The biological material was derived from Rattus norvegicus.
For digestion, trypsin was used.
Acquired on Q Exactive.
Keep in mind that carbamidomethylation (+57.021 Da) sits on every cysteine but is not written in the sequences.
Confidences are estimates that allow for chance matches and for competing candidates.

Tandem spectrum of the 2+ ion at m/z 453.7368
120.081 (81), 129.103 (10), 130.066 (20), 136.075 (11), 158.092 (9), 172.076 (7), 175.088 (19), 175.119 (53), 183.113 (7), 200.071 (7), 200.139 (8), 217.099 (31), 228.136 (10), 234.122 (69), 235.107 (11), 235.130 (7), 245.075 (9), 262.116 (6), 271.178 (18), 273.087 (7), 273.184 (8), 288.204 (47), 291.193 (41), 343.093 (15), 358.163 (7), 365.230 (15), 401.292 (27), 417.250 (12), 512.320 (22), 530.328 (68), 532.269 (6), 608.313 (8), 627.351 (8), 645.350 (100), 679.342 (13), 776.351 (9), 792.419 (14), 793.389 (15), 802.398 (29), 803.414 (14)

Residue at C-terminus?
Residue: arginine (R).

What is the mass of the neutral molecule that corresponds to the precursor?
The calculation (m/z − 1.00728) × 2 returns 905.459 Da.

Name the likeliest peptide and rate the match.
NFDEILR
ID confidence: very likely, 90%

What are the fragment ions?
120.08 → imm F
158.09 → y1-NH3
175.12 → y1
234.12 → a2
245.08 → int(DE)
262.12 → b2
271.18 → y2-NH3
288.20 → y2
401.29 → y3
512.32 → y4-H2O
530.33 → y4
627.35 → y5-H2O
645.35 → y5
792.42 → y6

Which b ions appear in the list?
b2.